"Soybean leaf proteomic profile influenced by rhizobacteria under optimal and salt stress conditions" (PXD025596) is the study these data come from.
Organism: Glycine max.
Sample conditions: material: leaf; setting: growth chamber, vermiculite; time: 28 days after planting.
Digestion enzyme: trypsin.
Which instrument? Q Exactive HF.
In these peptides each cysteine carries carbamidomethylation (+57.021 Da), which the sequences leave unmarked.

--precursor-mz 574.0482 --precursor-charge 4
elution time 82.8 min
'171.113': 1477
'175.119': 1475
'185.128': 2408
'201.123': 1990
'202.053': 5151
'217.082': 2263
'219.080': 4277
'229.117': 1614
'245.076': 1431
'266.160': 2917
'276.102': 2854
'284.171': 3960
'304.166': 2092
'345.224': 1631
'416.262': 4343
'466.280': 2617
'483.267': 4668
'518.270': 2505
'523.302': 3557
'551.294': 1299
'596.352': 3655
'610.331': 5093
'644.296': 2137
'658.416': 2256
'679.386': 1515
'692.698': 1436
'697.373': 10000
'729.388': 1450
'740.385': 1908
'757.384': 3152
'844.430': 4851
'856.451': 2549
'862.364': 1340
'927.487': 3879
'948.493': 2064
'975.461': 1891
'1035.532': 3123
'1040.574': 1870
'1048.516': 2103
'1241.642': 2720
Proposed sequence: AM(ox)GLSDRDIVALSGGHTIGAAHK (confidence 0.90)
Modified residues: oxidation on M2 | Matched intensity: 35% | Cleavages seen: 10 of 22 | Order taken from the database: A1-M2, L4-D8, A11-L12, G14-T17, G19-A21, H22-K23
Marked peaks: y13²⁺ 610.33; y5 483.27; b2 219.08; y2 284.17; y6 596.35; y11 1035.53; y2-H2O 266.16; b3 276.10; y11²⁺ 518.27; y10 948.49; b9 975.46; y7-H2O 679.39; b8 862.36
Probable co-eluting peptide: VGFFSSGPPPR (2+, m/z 574.30): y1 175.12; b3 304.17; y4 466.28; y5 523.30; y8 844.43; y10 1048.52